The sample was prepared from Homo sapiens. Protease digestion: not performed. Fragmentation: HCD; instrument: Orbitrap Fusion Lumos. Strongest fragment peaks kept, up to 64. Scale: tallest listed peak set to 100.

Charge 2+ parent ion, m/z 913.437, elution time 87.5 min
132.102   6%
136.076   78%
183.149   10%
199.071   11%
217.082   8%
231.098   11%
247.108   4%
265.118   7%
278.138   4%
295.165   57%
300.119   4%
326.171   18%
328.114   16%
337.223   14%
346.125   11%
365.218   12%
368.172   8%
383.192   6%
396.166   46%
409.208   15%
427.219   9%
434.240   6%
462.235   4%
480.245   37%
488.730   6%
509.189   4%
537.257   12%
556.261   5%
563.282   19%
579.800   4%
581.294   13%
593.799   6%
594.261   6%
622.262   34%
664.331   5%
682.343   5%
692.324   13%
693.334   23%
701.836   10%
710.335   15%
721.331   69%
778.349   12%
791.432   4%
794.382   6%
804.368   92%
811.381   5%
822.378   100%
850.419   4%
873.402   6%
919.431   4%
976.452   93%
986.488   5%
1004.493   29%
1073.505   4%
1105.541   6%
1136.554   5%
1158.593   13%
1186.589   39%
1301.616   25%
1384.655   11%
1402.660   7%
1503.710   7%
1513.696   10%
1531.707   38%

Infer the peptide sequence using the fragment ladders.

Since the precursor at m/z 913.437 has charge 2+, its neutral mass is 1824.859 Da.

y ions, from the C-terminus, starting at water plus a proton (19.018):
y1 132.102: +113.084 = L/I
y2 295.165: +163.063 = Y
y(n) 850.419: +555.254 = unidentified residues
y(n) 1004.493: +154.074 = maybe G + P; order not shown
y(n) 1105.541: +101.048 = T
From the final y ion to the full peptide (MH+): 720.33 = unidentified residues

Series: b; read from: N-terminus; start: a proton (1.007):
b(n) 396.166: +395.159 = unidentified residues
b(n) 622.262: +226.096 = maybe E + P; order not shown
b(n) 721.331: +99.069 = V
b(n) 822.378: +101.047 = T
b(n) 919.431: +97.053 = P
b(n) 976.452: +57.021 = G
b(n) 1073.505: +97.053 = P
b(n) 1186.589: +113.084 = L/I
b(n) 1301.616: +115.027 = D
b(n) 1402.660: +101.044 = T
b(n) 1531.707: +129.047 = E
Last b ion to MH+ minus water: 276.15 = maybe L/I + Y; order not shown

Reading, N- to C-terminus: <395.159><226.096>VTPGPLDTEYL (unresolved stretches are given as masses). L stands for leucine or isoleucine, which have the same mass.

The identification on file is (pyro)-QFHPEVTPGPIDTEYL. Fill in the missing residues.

Gap 395.159 -> (pyro)-QFH (395.159)
Gap 226.096 -> PE (226.095)
Whole peptide: calculated 1824.857 Da, measured 1824.859.

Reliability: confident, 99%
Peaks accounted for: b7 (822.378); b9 (976.452); b7-H2O (804.368); imm(Y) (136.076); b6 (721.331); y2 (295.165); b3 (396.166); b11 (1186.589); b14 (1531.707); int PGPID (480.245); b5 (622.262); y9 (1004.493); b12 (1301.616); a6 (693.334); int PEV (326.171); int DTE-H2O (328.114); a11 (1158.593); int PEVTPG (581.294); int PGPI (365.218); b10^2 (537.257); b13-H2O (1384.655); int DTE (346.125); int DT-H2O (199.071); int TE (231.098); b13^2 (701.836); b14-H2O (1513.696); int PEVT (427.219); int DT (217.082); a3 (368.172); b13 (1402.660); a14 (1503.710); a7 (794.382); b11^2 (593.799); int GPID (383.192); y10 (1105.541); y1 (132.102); b9^2 (488.730); int PIDTE (556.261); y9-H2O (986.488); y7 (850.419); int DTEY (509.189); b8 (919.431); b10 (1073.505)